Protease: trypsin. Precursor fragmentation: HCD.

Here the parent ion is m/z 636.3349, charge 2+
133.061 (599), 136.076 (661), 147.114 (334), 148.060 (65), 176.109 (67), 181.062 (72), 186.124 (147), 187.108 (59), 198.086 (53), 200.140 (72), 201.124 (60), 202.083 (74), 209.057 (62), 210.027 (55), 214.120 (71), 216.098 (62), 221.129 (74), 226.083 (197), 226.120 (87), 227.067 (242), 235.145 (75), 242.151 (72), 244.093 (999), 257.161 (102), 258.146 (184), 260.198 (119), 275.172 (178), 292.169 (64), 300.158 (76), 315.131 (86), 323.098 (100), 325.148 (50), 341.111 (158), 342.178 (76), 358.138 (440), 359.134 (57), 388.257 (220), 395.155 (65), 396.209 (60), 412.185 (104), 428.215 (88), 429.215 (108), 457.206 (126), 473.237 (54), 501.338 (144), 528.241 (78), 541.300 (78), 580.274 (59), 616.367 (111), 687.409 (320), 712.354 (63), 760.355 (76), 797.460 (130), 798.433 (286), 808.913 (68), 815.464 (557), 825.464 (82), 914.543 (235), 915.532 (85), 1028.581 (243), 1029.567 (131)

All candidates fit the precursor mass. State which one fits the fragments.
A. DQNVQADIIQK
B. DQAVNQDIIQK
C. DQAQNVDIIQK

A: DQNVQADIIQK.

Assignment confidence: 99%
Assignments:
147.114,y1
275.172,y2
388.257,y3
501.338,y4
616.367,y5
687.409,y6
815.464,y7
914.543,y8
1028.581,y9
244.093,b2
358.138,b3
457.206,b4
257.161,y2-H2O
258.146,y2-NH3
797.460,y7-H2O
798.433,y7-NH3
226.083,b2-H2O
227.067,b2-NH3
341.111,b3-NH3
216.098,a2
186.124,internal-NV-CO
214.120,internal-NV
242.151,internal-IQ
300.158,internal-ADI
315.131,internal-QAD
342.178,internal-QNV
428.215,internal-QADI